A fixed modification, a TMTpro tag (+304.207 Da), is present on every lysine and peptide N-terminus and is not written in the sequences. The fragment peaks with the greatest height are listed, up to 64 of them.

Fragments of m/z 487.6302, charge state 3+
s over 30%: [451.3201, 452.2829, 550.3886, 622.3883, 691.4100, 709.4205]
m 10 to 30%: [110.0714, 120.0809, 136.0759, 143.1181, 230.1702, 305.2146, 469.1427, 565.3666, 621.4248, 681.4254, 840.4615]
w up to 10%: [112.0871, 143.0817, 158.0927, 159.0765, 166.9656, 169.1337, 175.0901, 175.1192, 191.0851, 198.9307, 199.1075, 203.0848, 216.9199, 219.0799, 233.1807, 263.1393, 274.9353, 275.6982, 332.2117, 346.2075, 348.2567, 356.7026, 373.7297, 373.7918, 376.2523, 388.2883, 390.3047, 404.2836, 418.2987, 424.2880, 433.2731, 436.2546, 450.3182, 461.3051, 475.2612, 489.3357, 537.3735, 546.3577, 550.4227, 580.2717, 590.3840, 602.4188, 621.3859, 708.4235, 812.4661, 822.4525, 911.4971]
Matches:
1. FLGSMAVK (99%)
Molecular formula: C55[13C]14H115N11[15N]4O16S
Monoisotopic mass: 1459.8718 Da
Bond coverage: 7 of 7
Source protein: DCC-interacting protein 13-beta (APPL2, Q8NEU8)
Residues: 498-505
Protein's organism: Homo sapiens
Stretches of unproven order: none
Labelled peaks:
451.3201 → y1
550.3886 → y2
275.6982 → y2(2+)
621.4248 → y3
452.2829 → b1
565.3666 → b2
622.3883 → b3
709.4205 → b4
840.4615 → b5
911.4971 → b6
691.4100 → b4-18
822.4525 → b5-18
424.2880 → a1
537.3735 → a2
681.4254 → a4
812.4661 → a5
175.0901 → MA-28 internal
191.0851 → SM-28 internal
203.0848 → MA internal
219.0799 → SM internal
120.0809 → imm F
305.2146 → tag ion

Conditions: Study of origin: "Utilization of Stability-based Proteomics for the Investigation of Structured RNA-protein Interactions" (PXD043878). organism=Homo sapiens. Sample details: strain: LNCaP; material: nuclear lysate. Digest: trypsin. Mass spectrometer Orbitrap Exploris 480, fragmentation HCD.